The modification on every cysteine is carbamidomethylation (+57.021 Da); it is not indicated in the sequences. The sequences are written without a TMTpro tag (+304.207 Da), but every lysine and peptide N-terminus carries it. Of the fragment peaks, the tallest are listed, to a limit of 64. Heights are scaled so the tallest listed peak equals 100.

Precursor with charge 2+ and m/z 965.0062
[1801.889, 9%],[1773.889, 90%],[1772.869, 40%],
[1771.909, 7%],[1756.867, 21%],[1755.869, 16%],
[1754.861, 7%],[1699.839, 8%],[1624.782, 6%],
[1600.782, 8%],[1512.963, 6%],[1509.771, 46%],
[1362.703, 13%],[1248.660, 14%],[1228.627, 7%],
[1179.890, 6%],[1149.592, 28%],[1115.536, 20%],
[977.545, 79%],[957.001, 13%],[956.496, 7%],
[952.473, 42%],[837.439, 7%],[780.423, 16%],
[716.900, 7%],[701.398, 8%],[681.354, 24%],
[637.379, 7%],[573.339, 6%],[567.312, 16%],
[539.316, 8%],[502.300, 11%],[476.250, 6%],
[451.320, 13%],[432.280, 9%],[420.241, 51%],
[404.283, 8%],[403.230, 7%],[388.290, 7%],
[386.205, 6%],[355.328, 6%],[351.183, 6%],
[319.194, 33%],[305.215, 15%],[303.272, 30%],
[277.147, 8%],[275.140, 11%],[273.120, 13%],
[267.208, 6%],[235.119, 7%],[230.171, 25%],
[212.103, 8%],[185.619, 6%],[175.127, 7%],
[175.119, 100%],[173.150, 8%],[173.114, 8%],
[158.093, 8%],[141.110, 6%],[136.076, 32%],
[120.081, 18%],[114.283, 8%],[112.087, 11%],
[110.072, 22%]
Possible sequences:
1. DFNVGDYIQAVLDR: very high
Mods: only the fixed ones | Theoretical neutral mass: 1927.9964 Da | Backbone bonds with an ion: 12 of 13 | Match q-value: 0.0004 | Residues whose order the peaks leave open: L12-D13
Marked peaks:
immonium R-NH3: 112.087
immonium F: 120.081
immonium Y: 136.076
y1-NH3: 158.093
y1: 175.119
y2-NH3: 273.120
whole tag: 305.215
y3-NH3: 386.205
y3: 403.230
b1: 420.241
internal YIQA: 476.250
y4: 502.300
a2: 539.316
b2: 567.312
y5: 573.339
b3: 681.354
y6: 701.398
b4: 780.423
b5: 837.439
b6: 952.473
precursor-NH3++: 956.496
precursor-NH3++ iso1: 957.001
y8: 977.545
b7: 1115.536
y10: 1149.592
b8: 1228.627
y11: 1248.660
y12: 1362.703
y13: 1509.771

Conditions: The specimen is from Homo sapiens. Conditions of this sample: material: cells; health: childhood B cell precursor acute lymphoblastic leukemia; extract: soluble protein after heat treatment; fraction: 55. The digestion used trypsin. Acquired on Q Exactive HF with HCD.